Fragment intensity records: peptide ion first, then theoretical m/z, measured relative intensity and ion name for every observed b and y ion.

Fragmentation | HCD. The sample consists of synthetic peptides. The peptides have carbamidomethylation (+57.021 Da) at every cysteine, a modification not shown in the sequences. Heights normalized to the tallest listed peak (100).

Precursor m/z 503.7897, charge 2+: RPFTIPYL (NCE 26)
• 132.10/16 (y1+)
• 254.16/1 (b2+)
• 295.17/6 (y2+)
• 308.18/3 (b5++)
• 356.71/18 (b6++)
• 392.22/38 (y3+)
• 438.24/1 (b7++)
• 502.28/5 (b4+)
• 615.36/100 (b5+)
• 875.48/35 (b7+)

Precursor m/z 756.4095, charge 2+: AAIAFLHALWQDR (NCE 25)
• 175.12/25 (y1+)
• 256.17/28 (b3+)
• 290.15/7 (y2+)
• 327.20/27 (b4+)
• 418.20/14 (y3+)
• 463.24/17 (y7++)
• 474.27/37 (b5+)
• 519.78/4 (y8++)
• 587.36/20 (b6+)
• 593.31/26 (y9++)
• 604.28/24 (y4+)
• 628.83/39 (y10++)
• 685.37/39 (y11++)
• 717.37/32 (y5+)
• 720.89/7 (y12++)
• 724.41/28 (b7+)
• 788.40/58 (y6+)
• 795.45/23 (b8+)
• 908.54/19 (b9+)
• 925.46/100 (y7+)
• 1038.55/47 (y8+)
• 1185.62/39 (y9+)
• 1256.65/25 (y10+)
• 1337.70/13 (b12+)

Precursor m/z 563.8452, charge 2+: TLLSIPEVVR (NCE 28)
• 175.12/2 (y1+)
• 215.14/60 (b2+)
• 300.18/4 (y5++)
• 328.22/12 (b3+)
• 356.72/3 (y6++)
• 373.26/2 (y3+)
• 415.26/9 (b4+)
• 456.78/3 (y8++)
• 528.34/2 (b5+)
• 599.35/100 (y5+)
• 712.44/15 (y6+)
• 799.47/60 (y7+)
• 912.55/66 (y8+)

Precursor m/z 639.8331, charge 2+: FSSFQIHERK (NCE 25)
• 147.11/17 (y1+)
• 235.11/17 (b2+)
• 303.21/29 (y2+)
• 405.73/6 (y6++)
• 432.26/32 (y3+)
• 479.27/24 (y7++)
• 522.78/100 (y8++)
• 566.30/71 (y9++)
• 566.78/30 (b9++)
• 569.32/75 (y4+)
• 597.27/13 (b5+)
• 682.40/54 (y5+)
• 710.35/14 (b6+)
• 810.46/33 (y6+)
• 847.41/14 (b7+)
• 957.53/16 (y7+)
• 976.45/17 (b8+)
• 1044.56/30 (y8+)
• 1131.59/11 (y9+)
• 1132.55/8 (b9+)

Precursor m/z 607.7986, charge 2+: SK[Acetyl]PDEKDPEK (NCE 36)
• 147.11/13 (y1+)
• 258.14/56 (b2+)
• 276.16/7 (y2+)
• 355.20/6 (b3+)
• 373.21/73 (y3+)
• 470.22/20 (b4+)
• 479.23/21 (y8++)
• 488.24/14 (y4+)
• 564.28/2 (y9++)
• 616.33/9 (y5+)
• 727.36/5 (b6+)
• 745.37/19 (y6+)
• 842.39/8 (b7+)
• 860.40/12 (y7+)
• 939.44/7 (b8+)
• 957.45/100 (y8+)

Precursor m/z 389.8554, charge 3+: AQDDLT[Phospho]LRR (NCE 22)
• 166.11/2 (y2++)
• 175.12/6 (y1+)
• 200.10/46 (b2+)
• 222.66/18 (y3++)
• 313.16/3 (y4++)
• 315.13/3 (b3+)
• 331.22/2 (y2+)
• 369.70/7 (y5++)
• 430.16/2 (b4+)
• 444.30/3 (y3+)
• 484.73/100 (y7++)
• 548.76/4 (y8++)

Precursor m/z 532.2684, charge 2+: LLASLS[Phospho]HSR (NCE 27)
• 175.12/8 (y1+)
• 227.18/96 (b2+)
• 262.15/8 (y2+)
• 298.21/19 (b3+)
• 383.67/17 (y6++)
• 385.24/7 (b4+)
• 399.21/10 (y3+)
• 419.18/81 (y7++)
• 475.73/53 (y8++)
• 566.21/16 (y4+)
• 679.29/6 (y5+)
• 766.32/37 (y6+)
• 837.36/100 (y7+)
• 950.45/26 (y8+)

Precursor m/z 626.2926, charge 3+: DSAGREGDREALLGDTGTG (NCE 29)
• 177.09/22 (y2+)
• 203.07/1 (b2+)
• 234.11/4 (y3+)
• 335.16/2 (y4+)
• 537.23/2 (b10++)
• 572.75/5 (b11++)
• 620.29/91 (y7+)
• 629.29/28 (b12++)
• 685.84/32 (b13++)
• 714.35/23 (b14++)
• 771.86/100 (b15++)
• 788.32/5 (b8+)
• 822.38/38 (b16++)
• 837.91/6 (y17++)
• 850.90/77 (b17++)